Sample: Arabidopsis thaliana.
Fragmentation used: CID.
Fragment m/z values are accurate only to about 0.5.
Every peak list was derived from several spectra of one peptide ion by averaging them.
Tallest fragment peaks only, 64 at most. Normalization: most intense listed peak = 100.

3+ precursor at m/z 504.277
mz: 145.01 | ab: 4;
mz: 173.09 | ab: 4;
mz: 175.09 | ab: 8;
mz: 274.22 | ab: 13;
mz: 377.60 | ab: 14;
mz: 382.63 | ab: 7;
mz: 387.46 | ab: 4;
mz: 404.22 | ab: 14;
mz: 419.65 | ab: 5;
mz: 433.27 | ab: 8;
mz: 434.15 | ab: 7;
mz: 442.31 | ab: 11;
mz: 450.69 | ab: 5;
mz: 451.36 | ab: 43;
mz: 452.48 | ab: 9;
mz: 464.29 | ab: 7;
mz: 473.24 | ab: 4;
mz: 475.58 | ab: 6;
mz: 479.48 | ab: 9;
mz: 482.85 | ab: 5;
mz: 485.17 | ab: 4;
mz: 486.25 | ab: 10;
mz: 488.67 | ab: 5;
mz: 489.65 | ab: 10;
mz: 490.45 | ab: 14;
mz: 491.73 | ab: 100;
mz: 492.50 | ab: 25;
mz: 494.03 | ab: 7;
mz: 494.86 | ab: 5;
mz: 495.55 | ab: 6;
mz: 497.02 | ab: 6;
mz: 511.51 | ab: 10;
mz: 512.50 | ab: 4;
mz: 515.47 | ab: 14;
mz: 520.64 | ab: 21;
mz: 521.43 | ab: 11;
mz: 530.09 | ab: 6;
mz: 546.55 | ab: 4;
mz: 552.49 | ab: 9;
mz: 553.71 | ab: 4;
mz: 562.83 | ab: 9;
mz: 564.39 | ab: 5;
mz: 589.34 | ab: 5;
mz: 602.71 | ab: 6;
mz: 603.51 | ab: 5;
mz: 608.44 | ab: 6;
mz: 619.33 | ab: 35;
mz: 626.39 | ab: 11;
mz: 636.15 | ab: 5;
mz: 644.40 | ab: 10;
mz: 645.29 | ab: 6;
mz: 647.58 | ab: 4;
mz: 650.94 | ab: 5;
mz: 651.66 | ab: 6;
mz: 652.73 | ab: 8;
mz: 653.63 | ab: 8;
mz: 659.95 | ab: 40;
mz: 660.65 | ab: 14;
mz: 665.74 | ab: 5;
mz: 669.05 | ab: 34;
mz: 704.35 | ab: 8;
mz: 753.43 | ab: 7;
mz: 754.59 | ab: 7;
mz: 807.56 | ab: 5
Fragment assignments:
175.09: y1
274.22: y2
404.22: y6²⁺
490.45: b2
511.51: y8²⁺
515.47: y4
562.83: b7²⁺
589.34: b3
619.33: b8²⁺
644.40: y5
659.95: b9-H2O²⁺
669.05: b9²⁺
704.35: b4
807.56: y6
Best candidate: [iTRAQ8plex]-ANVDYEQIVR
P(correct): 0.90
Competing matches: none in contention
PTMs: an iTRAQ 8-plex tag on the N-terminus
Molecular formula: C59[13C]7H107N18[15N]O21
Calculated mass: 1509.8094 Da
Share of listed intensity explained: 30%
Bond coverage: 8 of 9
Source protein: S-adenosylmethionine synthase 4 (METK4, Q9LUT2)
Location: 61-70
Taxon: Arabidopsis thaliana